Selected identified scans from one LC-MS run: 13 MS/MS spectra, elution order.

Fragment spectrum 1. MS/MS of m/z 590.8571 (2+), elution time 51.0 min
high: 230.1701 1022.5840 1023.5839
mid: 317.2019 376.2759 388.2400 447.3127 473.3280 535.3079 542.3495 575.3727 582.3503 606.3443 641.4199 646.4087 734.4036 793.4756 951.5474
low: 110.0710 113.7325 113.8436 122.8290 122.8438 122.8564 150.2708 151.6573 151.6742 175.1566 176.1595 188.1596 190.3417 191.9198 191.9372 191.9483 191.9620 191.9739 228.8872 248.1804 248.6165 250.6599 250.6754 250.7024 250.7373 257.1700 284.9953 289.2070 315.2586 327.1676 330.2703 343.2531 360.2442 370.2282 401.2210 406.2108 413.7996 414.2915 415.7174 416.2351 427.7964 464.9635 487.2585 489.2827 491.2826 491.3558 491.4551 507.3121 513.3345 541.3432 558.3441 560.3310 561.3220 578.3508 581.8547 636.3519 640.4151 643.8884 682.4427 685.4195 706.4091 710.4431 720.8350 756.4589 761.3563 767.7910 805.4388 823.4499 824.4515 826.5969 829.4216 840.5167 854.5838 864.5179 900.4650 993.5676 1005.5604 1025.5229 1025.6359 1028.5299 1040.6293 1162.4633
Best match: (tmt)-SAFAQAK(tmt) - high
What each peak is:
mz,ion
230.17,tag ion
289.21,a1
317.20,b1
360.24,a2
370.23,b2-H2O
376.28,y1
388.24,b2
447.31,y2
507.31,a3
535.31,b3
558.34,y3-NH3
575.37,y3
578.35,a4
581.85,parent-H2O^2
582.35,parent-NH3^2
606.34,b4
646.41,y4
706.41,a5
734.40,b5
793.48,y5
805.44,b6
864.52,y6

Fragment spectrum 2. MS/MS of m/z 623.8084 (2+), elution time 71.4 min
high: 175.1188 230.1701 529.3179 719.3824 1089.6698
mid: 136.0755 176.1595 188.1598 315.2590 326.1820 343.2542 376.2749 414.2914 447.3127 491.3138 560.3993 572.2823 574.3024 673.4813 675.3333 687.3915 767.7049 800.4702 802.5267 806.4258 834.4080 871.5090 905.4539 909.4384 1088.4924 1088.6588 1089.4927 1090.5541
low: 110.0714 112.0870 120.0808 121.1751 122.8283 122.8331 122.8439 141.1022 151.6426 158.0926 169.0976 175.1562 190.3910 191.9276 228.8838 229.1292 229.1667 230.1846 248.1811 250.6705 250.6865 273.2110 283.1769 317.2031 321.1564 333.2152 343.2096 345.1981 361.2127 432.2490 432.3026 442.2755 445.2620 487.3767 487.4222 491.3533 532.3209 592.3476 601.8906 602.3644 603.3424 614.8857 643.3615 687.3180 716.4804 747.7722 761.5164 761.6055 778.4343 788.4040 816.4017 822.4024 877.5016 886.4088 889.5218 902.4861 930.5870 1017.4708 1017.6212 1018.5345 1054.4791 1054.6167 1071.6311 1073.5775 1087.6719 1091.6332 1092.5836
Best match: (tmt)-MAQDFSYR - high
What each peak is:
mz,ion
112.09,imm(R-NH3)
120.08,imm(F)
136.08,imm(Y)
158.09,y1-NH3
175.12,y1
230.17,tag ion
321.16,y2-NH3
333.22,a1
361.21,b1
432.25,b2
532.32,a3
572.28,y4
675.33,b4
687.32,y5
822.40,b5
886.41,y7
909.44,b6
1054.48,b7-H2O
Probably mixed in: (tmt)-SQELLAK(tmt), charge 2, m/z 623.89; its peaks: y1 376.27, b2 445.26, y2 447.31, y3 560.40, b3 574.30, y4 673.48, b4 687.39, b5 800.47, y5 802.53, b6 871.51, y6 930.59

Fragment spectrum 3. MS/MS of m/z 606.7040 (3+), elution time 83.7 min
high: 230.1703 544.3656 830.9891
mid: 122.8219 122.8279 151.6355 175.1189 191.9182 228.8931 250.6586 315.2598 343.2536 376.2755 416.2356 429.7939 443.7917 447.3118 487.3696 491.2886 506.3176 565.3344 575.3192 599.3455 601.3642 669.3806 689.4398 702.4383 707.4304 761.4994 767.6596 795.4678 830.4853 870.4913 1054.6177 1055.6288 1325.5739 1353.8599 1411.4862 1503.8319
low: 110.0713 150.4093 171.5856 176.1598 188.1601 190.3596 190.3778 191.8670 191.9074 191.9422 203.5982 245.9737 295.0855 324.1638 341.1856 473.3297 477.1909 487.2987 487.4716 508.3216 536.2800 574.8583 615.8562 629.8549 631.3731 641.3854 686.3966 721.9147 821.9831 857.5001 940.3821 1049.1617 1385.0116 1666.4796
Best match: (tmt)-ADK(tmt)LQDELAK(tmt) - fairly high
What each peak is:
mz,ion
230.17,tag ion
376.28,y1
416.24,b2
443.79,b4^2
447.31,y2
565.33,b6^2
629.85,b7^2
686.40,b8^2
689.44,y4
721.91,b9^2

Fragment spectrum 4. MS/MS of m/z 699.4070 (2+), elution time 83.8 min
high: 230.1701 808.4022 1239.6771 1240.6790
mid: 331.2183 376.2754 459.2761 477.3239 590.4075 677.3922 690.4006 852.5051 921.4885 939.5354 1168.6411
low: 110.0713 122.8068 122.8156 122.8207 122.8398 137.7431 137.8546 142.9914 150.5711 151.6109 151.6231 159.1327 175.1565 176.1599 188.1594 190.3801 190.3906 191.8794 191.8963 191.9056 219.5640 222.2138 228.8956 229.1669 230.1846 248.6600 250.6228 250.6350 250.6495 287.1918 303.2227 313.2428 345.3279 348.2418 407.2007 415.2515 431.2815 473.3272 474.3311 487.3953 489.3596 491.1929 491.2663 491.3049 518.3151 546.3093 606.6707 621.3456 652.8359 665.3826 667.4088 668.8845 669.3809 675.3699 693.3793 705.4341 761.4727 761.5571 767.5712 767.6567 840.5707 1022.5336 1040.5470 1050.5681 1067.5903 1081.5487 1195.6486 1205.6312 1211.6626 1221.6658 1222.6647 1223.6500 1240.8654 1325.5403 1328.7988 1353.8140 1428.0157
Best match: (tmt)-TQSFDLTK(tmt) - high
What each peak is:
mz,ion
230.17,tag ion
303.22,a1
331.22,b1
376.28,y1
431.28,a2
459.28,b2
477.32,y2
518.32,a3
546.31,b3
590.41,y3
665.38,a4
675.37,b4-H2O
690.40,parent-H2O^2
693.38,b4
705.43,y4
808.40,b5
852.51,y5
921.49,b6
939.54,y6
1022.53,b7
1050.57,y7-NH3
1067.59,y7

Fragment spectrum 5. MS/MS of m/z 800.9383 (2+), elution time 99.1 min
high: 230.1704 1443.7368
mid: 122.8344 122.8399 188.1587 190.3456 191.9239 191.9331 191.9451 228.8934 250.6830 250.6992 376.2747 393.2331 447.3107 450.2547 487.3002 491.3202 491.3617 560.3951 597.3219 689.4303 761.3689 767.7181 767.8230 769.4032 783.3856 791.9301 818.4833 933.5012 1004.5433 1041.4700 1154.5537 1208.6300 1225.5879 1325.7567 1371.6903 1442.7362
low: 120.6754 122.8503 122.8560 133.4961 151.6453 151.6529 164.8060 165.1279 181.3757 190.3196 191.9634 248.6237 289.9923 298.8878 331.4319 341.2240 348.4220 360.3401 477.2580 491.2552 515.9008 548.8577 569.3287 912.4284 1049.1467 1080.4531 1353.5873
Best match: (tmt)-YGFADEEIAK(tmt) - high
What each peak is:
mz,ion
230.17,tag ion
376.27,y1
393.23,b1
447.31,y2
450.25,b2
560.40,y3
569.33,a3
597.32,b3
783.39,b5
791.93,parent-H2O^2
818.48,y5
912.43,b6
933.50,y6
1004.54,y7
1041.47,b7
1154.55,b8
1208.63,y9
1225.59,b9

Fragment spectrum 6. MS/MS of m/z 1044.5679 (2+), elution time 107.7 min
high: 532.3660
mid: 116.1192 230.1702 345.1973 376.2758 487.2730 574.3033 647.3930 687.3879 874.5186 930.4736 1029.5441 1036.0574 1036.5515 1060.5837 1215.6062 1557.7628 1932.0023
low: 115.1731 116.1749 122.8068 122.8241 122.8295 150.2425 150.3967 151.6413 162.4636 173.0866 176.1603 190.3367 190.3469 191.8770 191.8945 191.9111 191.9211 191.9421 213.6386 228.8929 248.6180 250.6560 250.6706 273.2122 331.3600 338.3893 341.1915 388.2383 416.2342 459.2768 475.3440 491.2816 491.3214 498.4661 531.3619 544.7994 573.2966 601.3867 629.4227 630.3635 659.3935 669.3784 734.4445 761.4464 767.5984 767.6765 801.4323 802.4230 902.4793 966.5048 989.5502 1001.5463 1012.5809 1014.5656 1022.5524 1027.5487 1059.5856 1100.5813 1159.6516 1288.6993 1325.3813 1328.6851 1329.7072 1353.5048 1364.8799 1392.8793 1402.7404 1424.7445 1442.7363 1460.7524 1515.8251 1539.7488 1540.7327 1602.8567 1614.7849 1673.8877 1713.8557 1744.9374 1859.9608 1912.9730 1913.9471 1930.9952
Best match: (tmt)-DAASLNEVADLNNGVK(tmt) - high
What each peak is:
mz,ion
230.17,tag ion
345.20,b1
376.28,y1
388.24,a2
416.23,b2
459.28,a3
475.34,y2
487.27,b3
532.37,y3
574.30,b4
659.39,a5
669.38,b5-H2O
687.39,b5
801.43,b6
902.48,a7
930.47,b7
1001.55,a8
1029.54,b8
1036.06,parent-NH3^2
1036.55,parent-NH3^2 M+1
1100.58,b9
1215.61,b10
1328.69,b11
1442.74,b12
1539.75,b13-NH3

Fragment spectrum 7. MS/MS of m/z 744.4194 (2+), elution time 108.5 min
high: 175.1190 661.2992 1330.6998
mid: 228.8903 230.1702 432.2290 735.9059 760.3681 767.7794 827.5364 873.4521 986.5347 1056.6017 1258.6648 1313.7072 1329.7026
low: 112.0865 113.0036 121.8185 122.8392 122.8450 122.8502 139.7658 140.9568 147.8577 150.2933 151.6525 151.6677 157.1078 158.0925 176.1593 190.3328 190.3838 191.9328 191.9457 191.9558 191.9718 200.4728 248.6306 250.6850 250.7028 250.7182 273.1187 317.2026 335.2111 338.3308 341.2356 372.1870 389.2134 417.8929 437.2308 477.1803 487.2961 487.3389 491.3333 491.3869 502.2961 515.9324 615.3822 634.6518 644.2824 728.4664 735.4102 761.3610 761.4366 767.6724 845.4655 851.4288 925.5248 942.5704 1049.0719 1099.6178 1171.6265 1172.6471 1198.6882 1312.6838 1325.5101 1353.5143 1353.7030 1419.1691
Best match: (tmt)-SDNDVILIVDR - high
What each peak is:
mz,ion
112.09,imm(R-NH3)
157.11,y1-H2O
158.09,y1-NH3
175.12,y1
230.17,tag ion
273.12,y2-NH3
317.20,b1
372.19,y3-NH3
389.21,y3
432.23,b2
502.30,y4
615.38,y5
661.30,b4
728.47,y6
735.41,parent-H2O^2
735.91,parent-NH3^2
760.37,b5
827.54,y7
873.45,b6
942.57,y8
986.53,b7
1056.60,y9
1099.62,b8
1171.63,y10
1198.69,b9
1313.71,b10

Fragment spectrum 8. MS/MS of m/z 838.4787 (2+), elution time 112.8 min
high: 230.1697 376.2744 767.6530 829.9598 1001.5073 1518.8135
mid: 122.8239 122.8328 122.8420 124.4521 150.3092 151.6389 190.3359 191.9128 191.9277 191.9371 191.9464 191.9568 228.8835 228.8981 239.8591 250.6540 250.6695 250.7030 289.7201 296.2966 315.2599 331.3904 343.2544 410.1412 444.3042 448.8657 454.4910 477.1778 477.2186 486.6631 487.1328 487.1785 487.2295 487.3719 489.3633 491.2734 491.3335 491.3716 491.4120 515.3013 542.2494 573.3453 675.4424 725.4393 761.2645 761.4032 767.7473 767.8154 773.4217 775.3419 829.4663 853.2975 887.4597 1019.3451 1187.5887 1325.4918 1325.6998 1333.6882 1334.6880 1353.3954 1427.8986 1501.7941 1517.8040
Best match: (tmt)-LTEAENNWLK(tmt) - high
What each peak is:
mz,ion
230.17,tag ion
315.26,a1
343.25,b1
376.27,y1
444.30,b2
489.36,y2
573.35,b3
675.44,y3
773.42,b5
829.47,parent-H2O^2
829.96,parent-NH3^2
887.46,b6
1001.51,b7
1187.59,b8
1333.69,y9
1334.69,y9 M+1

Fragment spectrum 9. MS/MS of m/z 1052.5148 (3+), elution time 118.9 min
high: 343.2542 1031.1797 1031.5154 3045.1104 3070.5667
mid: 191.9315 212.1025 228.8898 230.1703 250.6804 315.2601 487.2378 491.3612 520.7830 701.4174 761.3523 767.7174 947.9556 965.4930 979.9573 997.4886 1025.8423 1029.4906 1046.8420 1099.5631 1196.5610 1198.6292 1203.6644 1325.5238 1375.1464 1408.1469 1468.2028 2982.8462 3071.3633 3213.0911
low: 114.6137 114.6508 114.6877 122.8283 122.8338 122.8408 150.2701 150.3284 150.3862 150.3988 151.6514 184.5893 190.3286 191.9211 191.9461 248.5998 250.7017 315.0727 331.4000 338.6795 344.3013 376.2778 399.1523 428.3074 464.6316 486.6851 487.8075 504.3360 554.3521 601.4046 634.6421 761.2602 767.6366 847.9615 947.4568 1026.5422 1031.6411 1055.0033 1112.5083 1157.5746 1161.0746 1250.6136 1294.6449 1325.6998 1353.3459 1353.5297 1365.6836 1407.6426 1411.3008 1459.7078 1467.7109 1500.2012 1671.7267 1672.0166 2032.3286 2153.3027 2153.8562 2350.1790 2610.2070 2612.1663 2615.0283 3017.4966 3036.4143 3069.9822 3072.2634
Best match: (tmt)-LPNFPADDVPM(ox)SLNEDDSREEYK(tmt) - fairly high
What each peak is:
mz,ion
230.17,tag ion
315.26,a1
343.25,b1
376.28,y1
520.78,y6^2
554.35,b3
701.42,b4
1031.18,parent-CH4SO^3
1031.52,parent-CH4SO^3 M+1
1046.84,parent-NH3^3
1099.56,b8
1198.63,b9

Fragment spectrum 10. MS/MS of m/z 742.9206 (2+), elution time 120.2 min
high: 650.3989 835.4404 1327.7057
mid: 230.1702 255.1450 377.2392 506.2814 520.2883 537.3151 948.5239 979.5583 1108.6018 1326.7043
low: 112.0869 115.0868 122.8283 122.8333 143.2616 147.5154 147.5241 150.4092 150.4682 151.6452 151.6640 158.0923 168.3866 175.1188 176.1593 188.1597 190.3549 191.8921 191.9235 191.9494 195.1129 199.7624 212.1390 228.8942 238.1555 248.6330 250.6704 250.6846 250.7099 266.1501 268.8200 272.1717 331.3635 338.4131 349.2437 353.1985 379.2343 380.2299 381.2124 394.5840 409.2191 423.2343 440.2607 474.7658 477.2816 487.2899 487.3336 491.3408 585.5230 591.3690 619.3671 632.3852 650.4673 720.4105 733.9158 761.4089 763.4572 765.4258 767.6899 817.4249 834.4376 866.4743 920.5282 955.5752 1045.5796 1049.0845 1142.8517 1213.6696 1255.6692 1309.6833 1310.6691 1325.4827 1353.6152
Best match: (tmt)-FELTDIPPAPR - high
What each peak is:
mz,ion
112.09,imm(R-NH3)
158.09,y1-NH3
175.12,y1
195.11,PP internal
230.17,tag ion
255.15,y2-NH3
266.15,PPA internal
272.17,y2
349.24,a1
377.24,b1
379.23,IPPA internal
423.23,y4-NH3
440.26,y4
506.28,b2
520.29,y5-NH3
537.32,y5
591.37,a3
619.37,b3
650.40,y6
720.41,b4
733.92,parent-H2O^2
765.43,y7
817.42,b5-H2O
835.44,b5
866.47,y8
920.53,a6
948.52,b6
979.56,y9
1045.58,b7
1108.60,y10
1213.67,b9

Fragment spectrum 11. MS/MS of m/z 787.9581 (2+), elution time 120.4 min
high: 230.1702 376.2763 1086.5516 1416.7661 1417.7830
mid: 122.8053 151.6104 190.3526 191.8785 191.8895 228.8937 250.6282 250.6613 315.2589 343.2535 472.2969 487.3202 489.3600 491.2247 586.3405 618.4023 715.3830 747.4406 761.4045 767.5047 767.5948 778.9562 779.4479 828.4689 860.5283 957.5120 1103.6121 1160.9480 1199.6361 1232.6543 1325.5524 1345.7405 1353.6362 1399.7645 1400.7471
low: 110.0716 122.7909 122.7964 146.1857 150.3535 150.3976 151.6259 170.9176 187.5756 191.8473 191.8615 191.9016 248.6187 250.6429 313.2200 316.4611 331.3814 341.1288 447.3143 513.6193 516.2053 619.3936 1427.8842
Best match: (tmt)-LENELEELK(tmt) - high
What each peak is:
mz,ion
230.17,tag ion
315.26,a1
343.25,b1
376.28,y1
472.30,b2
489.36,y2
586.34,b3
618.40,y3
715.38,b4
747.44,y4
778.96,parent-H2O^2
779.45,parent-NH3^2
828.47,b5
860.53,y5
957.51,b6
1086.55,b7
1103.61,y7
1199.64,b8
1232.65,y8

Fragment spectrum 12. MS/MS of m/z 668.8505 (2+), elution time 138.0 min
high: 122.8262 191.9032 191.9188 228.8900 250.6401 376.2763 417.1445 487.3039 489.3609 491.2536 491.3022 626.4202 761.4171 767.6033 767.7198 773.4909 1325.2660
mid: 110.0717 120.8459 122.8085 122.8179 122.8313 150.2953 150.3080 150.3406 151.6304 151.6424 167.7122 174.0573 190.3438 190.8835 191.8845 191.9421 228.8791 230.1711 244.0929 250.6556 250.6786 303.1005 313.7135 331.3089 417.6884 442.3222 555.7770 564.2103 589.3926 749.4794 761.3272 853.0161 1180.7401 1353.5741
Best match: (ac)-MENFFHLK(tmt) - high
What each peak is:
mz,ion
110.07,imm(H)
174.06,b1
230.17,tag ion
303.10,b2
376.28,y1
417.14,b3
489.36,y2
564.21,b4
626.42,y3
773.49,y4

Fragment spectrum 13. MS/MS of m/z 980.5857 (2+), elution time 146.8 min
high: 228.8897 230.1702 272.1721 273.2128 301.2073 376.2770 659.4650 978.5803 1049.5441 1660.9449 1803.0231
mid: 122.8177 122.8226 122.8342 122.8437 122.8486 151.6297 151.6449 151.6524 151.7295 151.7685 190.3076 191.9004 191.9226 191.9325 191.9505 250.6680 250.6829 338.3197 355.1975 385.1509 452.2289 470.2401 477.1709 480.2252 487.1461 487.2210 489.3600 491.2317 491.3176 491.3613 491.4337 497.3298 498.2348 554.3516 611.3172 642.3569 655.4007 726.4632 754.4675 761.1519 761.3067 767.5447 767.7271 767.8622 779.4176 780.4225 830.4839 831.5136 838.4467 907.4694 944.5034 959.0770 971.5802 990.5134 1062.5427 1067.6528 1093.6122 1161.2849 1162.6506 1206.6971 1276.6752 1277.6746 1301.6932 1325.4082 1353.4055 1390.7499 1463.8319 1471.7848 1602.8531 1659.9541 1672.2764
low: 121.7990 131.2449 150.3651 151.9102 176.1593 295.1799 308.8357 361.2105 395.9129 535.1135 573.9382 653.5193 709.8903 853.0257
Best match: (tmt)-APVGTVIDFGDGLLK(tmt) - high
What each peak is:
mz,ion
230.17,tag ion
273.21,a1
301.21,b1
355.20,PVGT internal
376.28,y1
489.36,y2
497.33,b3
554.35,b4
655.40,b5
659.47,y4
754.47,b6
830.48,y14^2
831.51,y6
971.58,parent-H2O^2
978.58,y7
1093.61,y8
1206.70,y9
1301.69,b11
1463.83,y12
1659.95,y14
1660.94,y14 M+1

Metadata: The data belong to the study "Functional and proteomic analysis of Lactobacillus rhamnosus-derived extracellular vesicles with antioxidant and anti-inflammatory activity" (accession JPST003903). organism=Lacticaseibacillus rhamnosus. Protein digestion was performed with trypsin. Note that fragmentation was by HCD.